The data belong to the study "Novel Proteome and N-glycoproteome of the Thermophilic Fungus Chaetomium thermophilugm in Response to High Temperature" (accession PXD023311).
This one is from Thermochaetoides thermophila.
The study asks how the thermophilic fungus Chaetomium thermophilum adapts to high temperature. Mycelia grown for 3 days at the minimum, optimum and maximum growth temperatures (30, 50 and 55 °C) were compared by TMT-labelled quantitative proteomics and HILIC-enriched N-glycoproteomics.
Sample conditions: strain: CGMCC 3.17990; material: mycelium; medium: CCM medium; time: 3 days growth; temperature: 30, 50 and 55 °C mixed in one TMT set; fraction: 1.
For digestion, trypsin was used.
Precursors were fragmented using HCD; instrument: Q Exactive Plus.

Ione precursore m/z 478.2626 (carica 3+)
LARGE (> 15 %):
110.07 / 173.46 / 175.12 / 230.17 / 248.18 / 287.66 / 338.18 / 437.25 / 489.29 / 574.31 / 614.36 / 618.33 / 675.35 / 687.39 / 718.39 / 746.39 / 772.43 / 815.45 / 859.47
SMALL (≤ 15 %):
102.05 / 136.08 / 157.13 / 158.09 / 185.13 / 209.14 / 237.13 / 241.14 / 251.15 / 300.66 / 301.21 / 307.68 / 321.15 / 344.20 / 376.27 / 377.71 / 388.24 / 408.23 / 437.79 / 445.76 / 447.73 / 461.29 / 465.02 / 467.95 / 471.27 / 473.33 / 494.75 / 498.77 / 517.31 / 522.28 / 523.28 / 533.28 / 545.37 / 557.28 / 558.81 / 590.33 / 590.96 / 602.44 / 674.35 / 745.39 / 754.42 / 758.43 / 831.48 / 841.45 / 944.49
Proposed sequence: (tmt)-ASTEGAIHVYR (99%)
Mods: a TMT 6/10/11-plex tag on the N-terminus; Calculated monoisotopic mass: 1431.7673 Da; Matched intensity: 80%; Protein match: Pre-mRNA-splicing factor RSE1 (CTHT_0024090, G0S5A2); Organism: Chaetomium thermophilum; Order taken from the database: none
Peak labels:
* 574.31 = y4
* 746.39 = b6
* 675.35 = b5
* 287.66 = y4++
* 110.07 = immonium H
* 437.25 = y3
* 718.39 = a6
* 859.47 = b7
* 338.18 = y2
* 175.12 = y1
* 489.29 = b3
* 687.39 = y5
* 230.17 = cleaved tag
* 815.45 = y7
* 618.33 = b4
* 209.14 = internal-HV-CO
* 157.13 = internal-AI-CO
* 237.13 = internal-HV
* 388.24 = b2
* 471.27 = b3-H2O
* 102.05 = immonium E
* 557.28 = y4-NH3
* 301.21 = b1
* 344.20 = y5++
* 758.43 = y6
* 185.13 = internal-AI
* 408.23 = y7++
* 136.08 = immonium Y
* 158.09 = y1-NH3
* 831.48 = a7
* 251.15 = internal-IH
* 523.28 = y9++
* 590.33 = a4
* 498.77 = b8++
* 321.15 = y2-NH3
* 461.29 = a3
* 841.45 = b7-H2O
* 944.49 = y8